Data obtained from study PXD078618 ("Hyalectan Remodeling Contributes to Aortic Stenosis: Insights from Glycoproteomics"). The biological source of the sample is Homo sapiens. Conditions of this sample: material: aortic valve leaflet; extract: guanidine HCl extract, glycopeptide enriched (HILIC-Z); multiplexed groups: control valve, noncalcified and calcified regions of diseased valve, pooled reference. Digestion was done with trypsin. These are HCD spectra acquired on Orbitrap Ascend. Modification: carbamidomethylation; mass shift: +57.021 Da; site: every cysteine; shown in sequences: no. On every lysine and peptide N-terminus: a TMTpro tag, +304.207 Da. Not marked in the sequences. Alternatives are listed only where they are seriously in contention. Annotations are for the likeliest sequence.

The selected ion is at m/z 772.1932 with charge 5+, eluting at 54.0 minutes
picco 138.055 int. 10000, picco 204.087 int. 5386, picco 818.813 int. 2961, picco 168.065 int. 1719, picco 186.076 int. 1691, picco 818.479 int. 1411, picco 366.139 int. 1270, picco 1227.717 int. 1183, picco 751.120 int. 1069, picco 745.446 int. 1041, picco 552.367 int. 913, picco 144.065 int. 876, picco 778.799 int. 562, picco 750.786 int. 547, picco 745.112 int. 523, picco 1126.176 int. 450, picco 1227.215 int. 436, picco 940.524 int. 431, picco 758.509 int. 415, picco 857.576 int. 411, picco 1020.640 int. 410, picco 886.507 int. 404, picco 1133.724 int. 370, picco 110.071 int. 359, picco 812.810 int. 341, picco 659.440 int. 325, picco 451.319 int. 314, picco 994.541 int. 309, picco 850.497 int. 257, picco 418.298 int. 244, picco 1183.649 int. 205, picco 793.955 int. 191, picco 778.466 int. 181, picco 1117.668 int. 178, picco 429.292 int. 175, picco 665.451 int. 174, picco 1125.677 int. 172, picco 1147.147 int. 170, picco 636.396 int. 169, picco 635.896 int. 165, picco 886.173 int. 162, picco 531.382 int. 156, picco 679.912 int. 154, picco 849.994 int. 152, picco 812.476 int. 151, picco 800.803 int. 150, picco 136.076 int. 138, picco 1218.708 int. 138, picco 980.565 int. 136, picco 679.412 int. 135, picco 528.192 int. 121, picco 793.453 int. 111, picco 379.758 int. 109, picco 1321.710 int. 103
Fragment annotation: 451.319 -> y1 | 552.367 -> y2 | 665.451 -> y3 | 980.565 -> y6 | 418.298 -> b1 | 531.382 -> b2 | 659.440 -> b3 | 758.509 -> b4 | 857.576 -> b5 | 1020.640 -> b6 | 1133.724 -> b7 | 635.896 -> b8^2 | 679.412 -> b9^2 | 793.453 -> b11^2 | 849.994 -> b12^2 | 138.055 -> ox HexNAc fragment | 144.065 -> ox HexNAc fragment | 168.065 -> ox HexNAc-2H2O | 186.076 -> ox HexNAc-H2O | 204.087 -> ox HexNAc | 366.139 -> ox HexHexNAc | 528.192 -> ox Hex2HexNAc | 750.786 -> Y0^3 | 818.479 -> Y1^3 | 886.173 -> Y2^3 | 1125.677 -> Y0^2 | 1227.215 -> Y1^2 | 110.071 -> immonium H | 136.076 -> immonium Y | 636.396 -> b8^2+i | 679.912 -> b9^2+i | 751.120 -> Y0^3+i | 793.955 -> b11^2+i | 818.813 -> Y1^3+i | 850.497 -> b12^2+i | 886.507 -> Y2^3+i | 1126.176 -> Y0^2+i | 1227.717 -> Y1^2+i
First choice: LLQVVYLHSNNITK, glycosylated (about 1607 Da of glycan, composition uncertain), highly likely